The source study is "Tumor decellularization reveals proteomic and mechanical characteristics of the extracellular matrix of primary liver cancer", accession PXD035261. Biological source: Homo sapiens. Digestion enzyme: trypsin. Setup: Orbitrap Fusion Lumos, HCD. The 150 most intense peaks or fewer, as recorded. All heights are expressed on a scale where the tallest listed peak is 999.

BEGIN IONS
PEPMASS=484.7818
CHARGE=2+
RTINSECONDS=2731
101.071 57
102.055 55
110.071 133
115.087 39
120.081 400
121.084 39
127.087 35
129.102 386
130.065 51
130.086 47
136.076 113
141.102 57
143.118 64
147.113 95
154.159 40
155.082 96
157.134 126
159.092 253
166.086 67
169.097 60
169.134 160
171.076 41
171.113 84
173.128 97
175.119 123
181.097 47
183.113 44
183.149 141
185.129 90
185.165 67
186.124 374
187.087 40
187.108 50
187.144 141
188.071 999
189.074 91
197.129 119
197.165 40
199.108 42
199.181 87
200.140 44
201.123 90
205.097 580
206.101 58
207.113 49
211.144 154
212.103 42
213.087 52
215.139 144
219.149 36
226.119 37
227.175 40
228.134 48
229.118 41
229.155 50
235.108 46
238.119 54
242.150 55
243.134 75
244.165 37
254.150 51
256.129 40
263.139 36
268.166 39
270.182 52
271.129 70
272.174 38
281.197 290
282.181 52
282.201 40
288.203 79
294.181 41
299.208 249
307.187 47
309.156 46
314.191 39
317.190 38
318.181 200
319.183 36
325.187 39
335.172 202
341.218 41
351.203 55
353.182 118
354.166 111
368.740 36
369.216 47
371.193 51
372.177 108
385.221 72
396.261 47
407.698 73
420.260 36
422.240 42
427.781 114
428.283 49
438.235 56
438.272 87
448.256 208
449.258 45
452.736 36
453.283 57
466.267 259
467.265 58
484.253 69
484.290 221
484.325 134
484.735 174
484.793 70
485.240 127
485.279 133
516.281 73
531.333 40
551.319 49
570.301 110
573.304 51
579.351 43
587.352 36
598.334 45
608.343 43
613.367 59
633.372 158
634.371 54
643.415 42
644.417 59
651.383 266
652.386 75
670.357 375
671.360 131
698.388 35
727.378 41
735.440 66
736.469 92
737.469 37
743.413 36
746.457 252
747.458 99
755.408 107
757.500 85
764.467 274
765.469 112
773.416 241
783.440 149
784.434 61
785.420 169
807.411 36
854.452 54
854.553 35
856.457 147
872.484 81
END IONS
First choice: GKLPGPTLW (very strong)
Calculated mass: 967.5491 Da | Precursor error: -0.1 ppm | Matched intensity: 34% | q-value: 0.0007 | Protein match: Adenine phosphoribosyltransferase (APRT, P07741) | Location: 90-98 | Order taken from the database: G1-K2, P6-T7
Assigned peaks:
| m/z | ion |
|---|---|
| 205.097 | y1 |
| 318.181 | y2 |
| 516.281 | y4 |
| 573.304 | y5 |
| 670.357 | y6 |
| 783.440 | y7 |
| 186.124 | b2 |
| 299.208 | b3 |
| 396.261 | b4 |
| 453.283 | b5 |
| 651.383 | b7 |
| 764.467 | b8 |
| 187.087 | y1-18 |
| 169.097 | b2-17 |
| 281.197 | b3-18 |
| 282.181 | b3-17 |
| 633.372 | b7-18 |
| 317.190 | b7-18^2 |
| 746.457 | b8-18 |
| 736.469 | a8 |
| 238.119 | internal GPT-18 |
| 256.129 | internal GPT |
| 268.166 | internal LPG |
| 353.182 | internal PGPT |
| 369.216 | internal GPTL |
| 466.267 | internal PGPTL |
| 159.092 | imm. W |
| 206.101 | y1 13C |
| 282.201 | b3-18 13C |
| 319.183 | y2 13C |
| 467.265 | internal PGPTL 13C |
| 634.371 | b7-18 13C |
| 652.386 | b7 13C |
| 671.360 | y6 13C |
| 737.469 | a8 13C |
| 747.458 | b8-18 13C |
| 765.469 | b8 13C |